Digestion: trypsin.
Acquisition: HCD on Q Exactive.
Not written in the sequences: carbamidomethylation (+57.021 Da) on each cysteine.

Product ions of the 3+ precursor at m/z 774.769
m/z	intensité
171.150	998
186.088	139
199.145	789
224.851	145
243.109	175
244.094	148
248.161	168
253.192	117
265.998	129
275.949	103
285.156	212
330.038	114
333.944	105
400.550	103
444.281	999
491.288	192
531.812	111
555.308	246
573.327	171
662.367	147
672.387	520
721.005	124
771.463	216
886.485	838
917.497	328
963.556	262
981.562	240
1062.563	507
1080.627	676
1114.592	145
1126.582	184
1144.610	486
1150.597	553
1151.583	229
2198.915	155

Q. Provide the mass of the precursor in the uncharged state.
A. 2321.285 Da, from (m/z − 1.00728) × 3.

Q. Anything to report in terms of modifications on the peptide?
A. None to report.

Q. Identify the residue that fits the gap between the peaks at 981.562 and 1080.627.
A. The residue mass of valine (V) is 99.068, which matches the gap of 99.065.

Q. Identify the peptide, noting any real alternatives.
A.
#1 VVVSRPIETVQDIDVVEPVTK, 99%

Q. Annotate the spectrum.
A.
171.150 a(2)+
199.145 b(2)+
244.094 int. QD
248.161 y(2)+
444.281 y(4)+
491.288 b(9)++
531.812 b(10)-H2O++
555.308 y(5)-H2O+
573.327 y(5)+
662.367 b(12)++
672.387 y(6)+
771.463 y(7)+
886.485 y(8)+
963.556 b(9)-H2O+
981.562 b(9)+
1062.563 y(19)++
1080.627 b(10)+
1114.592 y(10)+

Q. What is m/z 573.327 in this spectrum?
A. The ion y(5)+ gives the peak at m/z 573.327; it corresponds to the last 5 residues (EPVTK), charge 1+.

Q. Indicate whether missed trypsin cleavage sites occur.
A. The peptide contains none.

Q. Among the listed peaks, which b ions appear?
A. b2, b9, b10 and b12.